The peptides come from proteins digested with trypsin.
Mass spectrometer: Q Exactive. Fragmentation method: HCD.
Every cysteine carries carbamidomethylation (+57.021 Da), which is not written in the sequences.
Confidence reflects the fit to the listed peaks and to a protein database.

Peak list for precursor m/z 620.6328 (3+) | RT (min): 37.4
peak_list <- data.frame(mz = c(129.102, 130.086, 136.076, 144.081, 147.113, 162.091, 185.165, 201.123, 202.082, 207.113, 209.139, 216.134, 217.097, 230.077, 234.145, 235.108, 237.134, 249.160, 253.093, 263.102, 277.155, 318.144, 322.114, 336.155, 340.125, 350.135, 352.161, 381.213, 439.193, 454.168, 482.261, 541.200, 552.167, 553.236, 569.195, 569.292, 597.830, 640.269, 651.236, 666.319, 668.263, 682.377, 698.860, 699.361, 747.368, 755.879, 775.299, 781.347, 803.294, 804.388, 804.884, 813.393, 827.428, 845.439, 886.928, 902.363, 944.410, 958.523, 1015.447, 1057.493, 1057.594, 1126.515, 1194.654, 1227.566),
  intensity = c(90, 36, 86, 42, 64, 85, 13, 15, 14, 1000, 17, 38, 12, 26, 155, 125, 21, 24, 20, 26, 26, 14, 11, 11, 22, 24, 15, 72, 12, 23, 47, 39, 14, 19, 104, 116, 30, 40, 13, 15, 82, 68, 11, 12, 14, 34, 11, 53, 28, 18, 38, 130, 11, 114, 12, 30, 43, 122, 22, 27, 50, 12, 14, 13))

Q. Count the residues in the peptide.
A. The peptide is 16 residues long.

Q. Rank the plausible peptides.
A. SFDNSDHVIYLSTFSK
Estimated confidence: almost certain, 99%
Next best: none in contention

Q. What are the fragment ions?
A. 129.102 y1-H2O+ | 130.086 y1-NH3+ | 136.076 imm. Y | 147.113 y1+ | 201.123 int(LS) | 202.082 int(NS) | 207.113 a2+ | 209.139 int(HV-CO) | 216.134 y2-H2O+ | 217.097 b2-H2O+ | 230.077 int(DN) | 234.145 y2+ | 235.108 b2+ | 237.134 int(HV) | 249.160 int(IY-CO) | 253.093 int(DH) | 263.102 int(FD) | 277.155 int(IY) | 318.144 int(STF-H2O) | 322.114 int(SDH-H2O) | 336.155 int(STF) | 340.125 int(SDH) | 350.135 b3+ | 352.161 int(DHV) | 381.213 y3+ | 439.193 int(SDHV) | 454.168 int(NSDH) | 482.261 y4+ | 569.292 y5+ | 597.830 y10++ | 682.377 y6+ | 698.860 y12++ | 699.361 y12++ 13C | 747.368 y13-NH3++ | 755.879 y13++ | 775.299 a7+ | 803.294 b7+ | 804.388 y14-H2O++ | 813.393 y14++ | 827.428 y7-H2O+ | 845.439 y7+ | 886.928 y15++ | 902.363 b8+ | 958.523 y8+ | 1015.447 b9+ | 1057.594 y9+ | 1194.654 y10+

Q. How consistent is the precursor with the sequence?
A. Using the theoretical m/z of 620.6319, one obtains an error of +1.5 ppm.